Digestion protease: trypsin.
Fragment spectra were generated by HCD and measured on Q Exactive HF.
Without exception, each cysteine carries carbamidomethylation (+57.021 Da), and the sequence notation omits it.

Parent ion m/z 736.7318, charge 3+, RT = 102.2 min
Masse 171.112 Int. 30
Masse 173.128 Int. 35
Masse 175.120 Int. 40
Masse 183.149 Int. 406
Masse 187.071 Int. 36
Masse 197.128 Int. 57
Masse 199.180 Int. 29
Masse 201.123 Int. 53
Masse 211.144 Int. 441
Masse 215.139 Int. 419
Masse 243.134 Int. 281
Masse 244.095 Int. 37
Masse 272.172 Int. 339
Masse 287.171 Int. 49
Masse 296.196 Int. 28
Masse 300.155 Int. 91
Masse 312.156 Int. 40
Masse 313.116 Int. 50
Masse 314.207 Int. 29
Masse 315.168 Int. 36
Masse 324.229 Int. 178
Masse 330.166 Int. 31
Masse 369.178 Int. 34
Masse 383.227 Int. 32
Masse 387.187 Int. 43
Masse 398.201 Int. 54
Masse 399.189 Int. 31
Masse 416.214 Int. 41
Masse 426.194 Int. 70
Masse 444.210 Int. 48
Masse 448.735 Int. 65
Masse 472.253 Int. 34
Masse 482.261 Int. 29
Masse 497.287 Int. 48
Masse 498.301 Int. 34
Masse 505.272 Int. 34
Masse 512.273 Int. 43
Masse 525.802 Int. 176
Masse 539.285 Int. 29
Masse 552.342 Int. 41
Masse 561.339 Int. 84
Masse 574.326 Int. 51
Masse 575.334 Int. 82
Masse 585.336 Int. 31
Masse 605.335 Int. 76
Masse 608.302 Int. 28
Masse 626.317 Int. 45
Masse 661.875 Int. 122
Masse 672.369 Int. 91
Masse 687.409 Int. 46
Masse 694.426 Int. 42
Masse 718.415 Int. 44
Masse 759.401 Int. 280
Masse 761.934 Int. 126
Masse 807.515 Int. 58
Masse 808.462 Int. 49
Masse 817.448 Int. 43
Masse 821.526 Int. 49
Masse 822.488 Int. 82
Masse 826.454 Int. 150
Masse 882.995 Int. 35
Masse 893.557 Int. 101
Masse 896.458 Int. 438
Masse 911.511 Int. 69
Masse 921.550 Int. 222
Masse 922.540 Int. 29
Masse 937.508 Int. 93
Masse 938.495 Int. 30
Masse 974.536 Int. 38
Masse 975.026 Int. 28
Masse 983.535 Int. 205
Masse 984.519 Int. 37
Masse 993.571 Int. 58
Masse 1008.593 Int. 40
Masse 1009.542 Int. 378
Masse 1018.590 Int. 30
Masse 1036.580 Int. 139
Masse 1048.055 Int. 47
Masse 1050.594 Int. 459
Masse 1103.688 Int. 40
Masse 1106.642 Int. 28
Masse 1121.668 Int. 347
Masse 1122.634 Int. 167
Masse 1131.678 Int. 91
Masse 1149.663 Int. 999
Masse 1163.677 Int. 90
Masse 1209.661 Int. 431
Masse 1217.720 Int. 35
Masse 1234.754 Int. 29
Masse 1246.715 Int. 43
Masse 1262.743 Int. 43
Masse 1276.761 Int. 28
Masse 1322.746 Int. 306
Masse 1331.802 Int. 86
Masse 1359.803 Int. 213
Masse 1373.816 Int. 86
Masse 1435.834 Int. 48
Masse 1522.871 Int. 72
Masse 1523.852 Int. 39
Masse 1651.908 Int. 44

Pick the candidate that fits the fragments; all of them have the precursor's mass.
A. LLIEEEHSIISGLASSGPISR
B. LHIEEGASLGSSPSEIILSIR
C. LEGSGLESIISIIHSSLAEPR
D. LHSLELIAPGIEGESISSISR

Answer: C (LEGSGLESIISIIHSSLAEPR). The b and y ion matches total 2 for A, 2 for B, 29 for C and 2 for D.

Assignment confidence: firm, 99%
Peak assignments: int GL = 171.112; int SI-CO = 173.128; y1 = 175.120; int EG = 187.071; int SI = 201.123; a2 = 215.139; b2 = 243.134; y2 = 272.172; int SII-H2O = 296.196; b3 = 300.155; int LES-H2O = 312.156; int SII = 314.207; int GSGL = 315.168; int LES = 330.166; b4-H2O = 369.178; b4 = 387.187; a5 = 416.214; b5-H2O = 426.194; b5 = 444.210; y8^2 = 448.735; y4 = 472.253; y9^2 = 505.272; b6-H2O = 539.285; y5 = 585.336; y11^2 = 605.335; y12^2 = 661.875; y6 = 672.369; y13^2 = 718.415; y7 = 759.401; y14^2 = 761.934; y15-H2O^2 = 817.448; y15^2 = 826.454; y16^2 = 882.995; y8 = 896.458; y17^2 = 911.511; y19-H2O^2 = 974.536; y19-NH3^2 = 975.026; y19^2 = 983.535; y9 = 1009.542; y20^2 = 1048.055; y10 = 1122.634; y11 = 1209.661; y12 = 1322.746; y13 = 1435.834; y14 = 1522.871; y15 = 1651.908